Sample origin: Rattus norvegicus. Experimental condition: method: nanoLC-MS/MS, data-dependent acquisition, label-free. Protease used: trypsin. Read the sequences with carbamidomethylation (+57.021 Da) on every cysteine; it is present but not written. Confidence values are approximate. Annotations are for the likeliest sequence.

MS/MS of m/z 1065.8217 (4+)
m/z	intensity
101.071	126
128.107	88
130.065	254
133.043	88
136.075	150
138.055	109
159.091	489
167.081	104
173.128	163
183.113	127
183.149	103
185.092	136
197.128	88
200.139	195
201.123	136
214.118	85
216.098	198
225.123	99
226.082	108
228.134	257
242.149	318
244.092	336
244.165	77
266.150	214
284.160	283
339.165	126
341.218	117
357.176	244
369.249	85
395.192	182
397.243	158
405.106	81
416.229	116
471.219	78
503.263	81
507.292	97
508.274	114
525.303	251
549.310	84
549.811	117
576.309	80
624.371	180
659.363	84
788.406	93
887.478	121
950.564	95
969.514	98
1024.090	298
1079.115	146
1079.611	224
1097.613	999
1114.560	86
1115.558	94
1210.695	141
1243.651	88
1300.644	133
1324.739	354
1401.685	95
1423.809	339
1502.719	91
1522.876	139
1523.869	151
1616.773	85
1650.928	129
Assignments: y(4)+ (503.263), y(5)+ +R (659.363), y(6)+ +E (788.406), y(7)+ +V (887.478), y(9)+ +PI (1097.613), y(9)++ (549.310), y(10)+ +L (1210.695), y(11)+ +N (1324.739), y(12)+ +V (1423.809), y(13)+ +V (1522.876), y(14)+ +Q (1650.928), y(18)++ (1024.090), b(2)+ +VT (201.123), b(10)+ (1114.560), b(11)+ +W (1300.644), b(12)+ +T (1401.685), b(13)+ +T (1502.719), b(14)+ +N (1616.773), y(9)-H2O+ (1079.611), y(19)-H2O++ (1079.115), b(2)-H2O+ (183.113), a(2)+ (173.128), int PS-H2O (167.081), int PS (185.092), int PV (197.128), int NL-CO (200.139), int VN (214.118), int TN (216.098), int NE-H2O (226.082), int NL (228.134), int IQ (242.149), int NE (244.092), int PSV-H2O (266.150), int PSV (284.160), int INE-H2O (339.165), int VLQ (341.218), int INE (357.176), int PSVL (397.243), int NINE (471.219), int PSVLQ (525.303), int PSVLQV (624.371), Imm-Q (101.071), Imm-C(cam) (133.043), Imm-W (159.091), b(10)+ isotope (1115.558), y(13)+ isotope (1523.869)
Proposed peptides:
  VTGWGNLRETWTTNINEIQPSVLQVVNLPIVERPVCK | 90%
Modifications: only the fixed ones
Theoretical neutral mass: 4259.2525 Da
Mass error: +1.2 ppm
Explained intensity: 81%
Protein match: Prothrombin (F2, P18292)
Location: 497-533
Taxon: Rattus norvegicus
Observed mass: 4259.258 Da
Order not shown by the fragments: V1-T2, G3-T10, I15-Q19, P20-L23, P29-I30, P34-K37